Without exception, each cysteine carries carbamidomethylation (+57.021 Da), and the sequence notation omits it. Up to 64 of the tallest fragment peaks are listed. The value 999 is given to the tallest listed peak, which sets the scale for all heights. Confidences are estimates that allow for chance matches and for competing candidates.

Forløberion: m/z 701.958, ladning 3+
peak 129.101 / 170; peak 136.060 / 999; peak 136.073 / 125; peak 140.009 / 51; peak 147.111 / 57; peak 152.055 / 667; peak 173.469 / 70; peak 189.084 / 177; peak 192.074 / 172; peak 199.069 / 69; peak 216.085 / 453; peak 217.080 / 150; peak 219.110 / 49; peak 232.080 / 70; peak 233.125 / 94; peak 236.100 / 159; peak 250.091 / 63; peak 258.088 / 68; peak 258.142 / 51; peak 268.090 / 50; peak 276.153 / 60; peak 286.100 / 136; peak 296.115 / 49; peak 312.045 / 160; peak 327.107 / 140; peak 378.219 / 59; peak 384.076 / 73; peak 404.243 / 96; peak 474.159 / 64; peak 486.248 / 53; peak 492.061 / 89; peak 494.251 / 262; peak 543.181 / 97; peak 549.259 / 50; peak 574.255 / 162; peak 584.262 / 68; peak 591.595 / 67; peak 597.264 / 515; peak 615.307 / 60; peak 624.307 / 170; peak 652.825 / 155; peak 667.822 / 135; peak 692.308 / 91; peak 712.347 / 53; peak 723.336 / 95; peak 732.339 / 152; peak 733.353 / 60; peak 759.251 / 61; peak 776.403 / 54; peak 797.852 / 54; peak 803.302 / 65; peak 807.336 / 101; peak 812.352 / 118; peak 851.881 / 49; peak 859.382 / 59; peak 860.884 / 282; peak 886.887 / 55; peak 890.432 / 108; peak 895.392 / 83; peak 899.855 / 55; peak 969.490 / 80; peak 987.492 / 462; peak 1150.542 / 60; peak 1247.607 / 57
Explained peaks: 147.111 is y1 +K, 276.153 is y2 +E, 404.243 is y3 +K, 776.403 is y6 +EKD, 890.432 is y7 +N, 987.492 is y8 +P, 494.251 is y8++, 1150.542 is y9 +Y, 1247.607 is y10 +P, 624.307 is y10++, 667.822 is y11++ +S, 732.339 is y12++ +E, 812.352 is y13++ +C, 860.884 is y14++ +P, 574.255 is y14+++, 217.080 is b2 +SE, 384.076 is b3 +S[Phospho], 129.101 is y1-H2O, 258.142 is y2-H2O, 969.490 is y8-H2O, 615.307 is y10-H2O++, 723.336 is y12-H2O++, 851.881 is y14-H2O++, 895.392 is y15-H3PO4++, 199.069 is b2-H2O, 286.100 is b3-H3PO4, 543.181 is b5-H3PO4, 759.251 is b7-H3PO4, 189.084 is a2, 474.159 is PCES internal, 584.262 is PNEKD internal, 712.347 is PNEKDK internal, 136.073 is Imm-Y
Suggested sequence: SES[Phospho]PCESPYPNEKDKEK
Confidence in the match: very strong
Next best: -
Mods: phosphorylation on S3
Molecular formula: C84H131N22O37PS
Matched intensity: 45%
Residues whose order the peaks leave open: S1-E2, E12-D14

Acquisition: Taxon: Homo sapiens. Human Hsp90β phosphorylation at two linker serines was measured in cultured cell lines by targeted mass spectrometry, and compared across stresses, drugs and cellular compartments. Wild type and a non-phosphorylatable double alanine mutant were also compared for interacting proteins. Instrument for these spectra: Orbitrap Fusion.